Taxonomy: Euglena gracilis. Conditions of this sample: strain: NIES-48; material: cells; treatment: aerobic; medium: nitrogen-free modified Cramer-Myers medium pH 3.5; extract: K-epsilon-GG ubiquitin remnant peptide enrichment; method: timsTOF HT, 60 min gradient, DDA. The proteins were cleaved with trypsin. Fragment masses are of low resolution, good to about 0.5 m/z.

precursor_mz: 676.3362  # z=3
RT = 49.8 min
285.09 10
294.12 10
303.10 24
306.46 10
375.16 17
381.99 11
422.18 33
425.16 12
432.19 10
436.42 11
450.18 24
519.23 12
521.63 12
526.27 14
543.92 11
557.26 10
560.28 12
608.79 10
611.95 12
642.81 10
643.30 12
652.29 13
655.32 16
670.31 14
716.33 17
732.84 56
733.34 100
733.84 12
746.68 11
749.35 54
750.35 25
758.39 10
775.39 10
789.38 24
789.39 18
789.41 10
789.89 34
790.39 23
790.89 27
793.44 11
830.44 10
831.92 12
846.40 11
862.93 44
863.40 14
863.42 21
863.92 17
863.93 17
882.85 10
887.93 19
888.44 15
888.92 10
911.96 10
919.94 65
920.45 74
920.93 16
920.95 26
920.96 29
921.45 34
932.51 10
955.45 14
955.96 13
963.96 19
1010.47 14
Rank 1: TSNFLGLHFFNPVQMM[+15.9949]K
Conf.: medium, 80%
Competing matches: TSNFLGLHFFNPVQM[+15.9949]MK [very low, 20%]
Too few site-determining ions to place the modification firmly.
Protein match: 3-hydroxyacyl-CoA dehydrogenase (Q84T13)
Peak identities under the best match:
  285.09 b3-H2O
  294.12 y2
  303.10 b3
  422.18 a4
  425.16 y3
  450.18 b4
  652.29 y5
  716.33 b7-NH3
  732.84 y12^2+
  733.34 b7
  749.35 y6
  750.35 y6 isotope
  789.89 y13^2+
  846.40 y7-NH3
  862.93 y14^2+
  863.42 y7
  920.45 y15^2+
  963.96 y16^2+
  1010.47 y8